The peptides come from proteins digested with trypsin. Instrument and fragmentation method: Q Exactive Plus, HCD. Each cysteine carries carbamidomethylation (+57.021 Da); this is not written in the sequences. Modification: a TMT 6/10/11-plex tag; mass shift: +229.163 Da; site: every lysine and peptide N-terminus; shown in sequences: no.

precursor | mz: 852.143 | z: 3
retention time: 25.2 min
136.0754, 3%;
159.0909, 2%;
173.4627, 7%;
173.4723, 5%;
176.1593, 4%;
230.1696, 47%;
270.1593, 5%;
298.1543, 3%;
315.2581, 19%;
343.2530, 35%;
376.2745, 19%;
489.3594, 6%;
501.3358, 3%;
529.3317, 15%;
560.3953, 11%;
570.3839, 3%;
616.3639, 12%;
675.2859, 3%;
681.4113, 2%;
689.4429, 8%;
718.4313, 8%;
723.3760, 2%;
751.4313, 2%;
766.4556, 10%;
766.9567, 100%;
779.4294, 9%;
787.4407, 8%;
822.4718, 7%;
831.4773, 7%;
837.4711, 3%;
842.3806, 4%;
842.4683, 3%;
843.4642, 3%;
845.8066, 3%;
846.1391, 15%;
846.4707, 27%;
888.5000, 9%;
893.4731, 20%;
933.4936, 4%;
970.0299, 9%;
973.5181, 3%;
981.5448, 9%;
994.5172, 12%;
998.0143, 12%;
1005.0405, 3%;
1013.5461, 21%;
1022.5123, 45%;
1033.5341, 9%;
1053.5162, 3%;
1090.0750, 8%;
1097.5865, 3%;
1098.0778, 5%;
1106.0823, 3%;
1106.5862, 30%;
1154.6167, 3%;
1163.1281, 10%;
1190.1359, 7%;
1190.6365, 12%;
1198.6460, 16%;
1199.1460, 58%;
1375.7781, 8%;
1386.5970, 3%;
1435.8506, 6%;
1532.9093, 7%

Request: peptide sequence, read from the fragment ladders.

For the precursor at m/z 852.143 in charge state 3+, the neutral mass is 2553.407 Da.

y series, C-terminal residue first, counted from water plus a proton (19.018):
y1 376.2745: +357.2567 = K(+229.16)
y2 489.3594: +113.0849 = L/I
y3 560.3953: +71.0359 = A
y4 689.4429: +129.0476 = E
y6 981.5448: +292.1019 = perhaps E + Y (order unknown)
y8 1435.8506: +454.3058 = perhaps K(+229.16) + P (order unknown)
y9 1532.9093: +97.0587 = P
The last y ion falls 1021.51 short of MH+, which corresponds to an unresolved gap

The b series is read from the N-terminus and starts from a proton (1.007):
b1 343.2530: +342.2457 = L/I with the terminal +229.16
b2 529.3317: +186.0787 = W
b3 616.3639: +87.0322 = S
b4 779.4294: +163.0655 = Y
b5 893.4731: +114.0437 = N
b6 1022.5123: +129.0392 = E

That gives LWSYNEP<454.3058><292.1019>EALK; these steps do not settle the rest. Each L may be isoleucine.

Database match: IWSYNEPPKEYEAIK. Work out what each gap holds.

454.3058 = PK[TMT6plex] (calculated 454.311)
292.1019 = EY (calculated 292.106)
The peptide's calculated mass is 2553.409 Da.

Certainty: 0.99
What each peak is: 136.0754: Y immonium, 159.0909: W immonium, 230.1696: whole tag, 315.2581: a1, 343.2530: b1, 376.2745: y1, 489.3594: y2, 501.3358: a2, 529.3317: b2, 560.3953: y3, 616.3639: b3, 681.4113: internal-EPPK, 689.4429: y4, 718.4313: y8++, 751.4313: a4, 766.9567: y9++, 779.4294: b4, 787.4407: b9++, 822.4718: y10-H2O++, 831.4773: y10++, 846.1391: precursor-H2O+++, 846.4707: precursor-NH3+++, 888.5000: y11++, 893.4731: b5, 933.4936: b11++, 970.0299: y12++, 973.5181: internal-PPKEYE, 981.5448: y6, 994.5172: a6, 998.0143: b12++, 1005.0405: y13-NH3++, 1013.5461: y13++, 1022.5123: b6, 1033.5341: b13++, 1090.0750: b14++, 1097.5865: y14-H2O++, 1098.0778: y14-NH3++, 1106.5862: y14++, 1435.8506: y8, 1532.9093: y9